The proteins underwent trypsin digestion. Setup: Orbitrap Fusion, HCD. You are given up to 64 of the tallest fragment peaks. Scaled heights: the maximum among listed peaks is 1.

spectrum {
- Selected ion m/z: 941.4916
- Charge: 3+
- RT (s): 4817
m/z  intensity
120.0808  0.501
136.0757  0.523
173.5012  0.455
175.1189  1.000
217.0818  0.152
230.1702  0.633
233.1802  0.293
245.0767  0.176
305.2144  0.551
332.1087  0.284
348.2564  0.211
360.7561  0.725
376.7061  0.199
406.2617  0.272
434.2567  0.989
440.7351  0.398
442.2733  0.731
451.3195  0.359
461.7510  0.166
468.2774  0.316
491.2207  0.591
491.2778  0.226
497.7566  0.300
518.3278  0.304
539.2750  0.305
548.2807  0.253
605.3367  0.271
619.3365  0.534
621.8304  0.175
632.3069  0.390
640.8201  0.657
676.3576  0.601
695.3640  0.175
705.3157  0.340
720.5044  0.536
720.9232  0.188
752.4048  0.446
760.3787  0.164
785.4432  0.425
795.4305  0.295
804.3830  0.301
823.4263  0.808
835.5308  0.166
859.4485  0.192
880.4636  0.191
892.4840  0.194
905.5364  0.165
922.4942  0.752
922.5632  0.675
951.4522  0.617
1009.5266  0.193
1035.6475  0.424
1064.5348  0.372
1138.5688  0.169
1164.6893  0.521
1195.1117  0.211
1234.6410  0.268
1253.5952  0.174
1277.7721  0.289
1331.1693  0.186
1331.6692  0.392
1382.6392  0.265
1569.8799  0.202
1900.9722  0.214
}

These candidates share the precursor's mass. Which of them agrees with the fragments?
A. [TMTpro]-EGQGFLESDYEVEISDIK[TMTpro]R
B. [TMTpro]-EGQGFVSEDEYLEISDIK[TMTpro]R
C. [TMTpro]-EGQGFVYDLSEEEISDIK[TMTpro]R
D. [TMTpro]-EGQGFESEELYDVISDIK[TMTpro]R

It's B: [TMTpro]-EGQGFVSEDEYLEISDIK[TMTpro]R. Matches among the b and y ions: 14 for A, 24 for B, 16 for C and 14 for D.

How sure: 0.99
Annotation: 120.0808 [F immonium] | 136.0757 [Y immonium] | 175.1189 [y(1)] | 217.0818 [int. SE] | 245.0767 [int. ED] | 305.2144 [intact tag] | 332.1087 [int. SED] | 360.7561 [y(3)^2] | 406.2617 [a(1)] | 434.2567 [b(1)] | 491.2778 [b(2)] | 518.3278 [y(6)^2] | 619.3365 [b(3)] | 676.3576 [b(4)] | 720.5044 [y(3)] | 720.9232 [y(9)^2] | 785.4432 [y(10)^2] | 795.4305 [a(5)] | 823.4263 [b(5)] | 835.5308 [y(4)] | 905.5364 [y(5)-NH3] | 922.4942 [b(6)] | 922.5632 [y(5)] | 1009.5266 [b(7)] | 1035.6475 [y(6)] | 1138.5688 [b(8)] | 1164.6893 [y(7)] | 1195.1117 [y(18)^2] | 1253.5952 [b(9)] | 1277.7721 [y(8)] | 1382.6392 [b(10)] | 1569.8799 [y(10)] | 1900.9722 [y(13)]